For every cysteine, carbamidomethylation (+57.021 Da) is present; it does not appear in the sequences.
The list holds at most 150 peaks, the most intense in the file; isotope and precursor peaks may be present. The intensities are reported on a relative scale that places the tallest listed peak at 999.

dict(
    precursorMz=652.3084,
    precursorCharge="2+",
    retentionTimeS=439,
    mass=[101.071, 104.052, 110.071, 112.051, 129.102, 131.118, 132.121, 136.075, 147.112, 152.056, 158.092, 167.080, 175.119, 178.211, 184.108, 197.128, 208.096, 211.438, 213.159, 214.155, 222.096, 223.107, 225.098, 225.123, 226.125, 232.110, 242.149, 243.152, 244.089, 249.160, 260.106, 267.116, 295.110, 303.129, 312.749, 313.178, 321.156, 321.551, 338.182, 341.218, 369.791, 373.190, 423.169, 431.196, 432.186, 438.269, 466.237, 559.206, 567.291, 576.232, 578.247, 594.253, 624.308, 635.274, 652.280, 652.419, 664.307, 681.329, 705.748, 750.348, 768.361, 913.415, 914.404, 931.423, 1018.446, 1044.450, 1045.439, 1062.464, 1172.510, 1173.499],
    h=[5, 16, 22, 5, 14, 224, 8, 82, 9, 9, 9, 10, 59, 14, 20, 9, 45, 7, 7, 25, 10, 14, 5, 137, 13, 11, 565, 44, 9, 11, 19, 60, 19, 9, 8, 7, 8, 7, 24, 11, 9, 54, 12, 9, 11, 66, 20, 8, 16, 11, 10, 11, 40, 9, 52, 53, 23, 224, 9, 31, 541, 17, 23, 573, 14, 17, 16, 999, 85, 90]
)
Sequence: LQMYSGGTQYR
How sure: secure
Runners-up: none found
Precursor error: -0.3 ppm; Bonds covered: 9 of 10; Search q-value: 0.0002; Order not fixed by the main ion series: L1-Q2
Explained peaks:
175.119 → y1
338.182 → y2
466.237 → y3
567.291 → y4
624.308 → y5
681.329 → y6
768.361 → y7
931.423 → y8
1062.464 → y9
242.149 → b2
373.190 → b3
158.092 → y1-NH3
321.156 → y2-NH3
664.307 → y6-NH3
750.348 → y7-H2O
913.415 → y8-H2O
914.404 → y8-NH3
1044.450 → y9-H2O
1045.439 → y9-NH3
1172.510 → y10-H2O
1173.499 → y10-NH3
225.123 → b2-NH3
214.155 → a2
232.110 → internal QM-CO
260.106 → internal QM
267.116 → internal MY-CO
295.110 → internal MY
303.129 → internal SGGT
423.169 → internal QMY
101.071 → Q immonium
104.052 → M immonium
136.075 → Y immonium
226.125 → b2-NH3 iso1
243.152 → b2 iso1

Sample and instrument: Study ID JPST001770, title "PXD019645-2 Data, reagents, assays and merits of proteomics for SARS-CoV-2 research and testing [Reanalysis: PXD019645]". Protease used: trypsin. For these measurements the instrument was Orbitrap Fusion Lumos.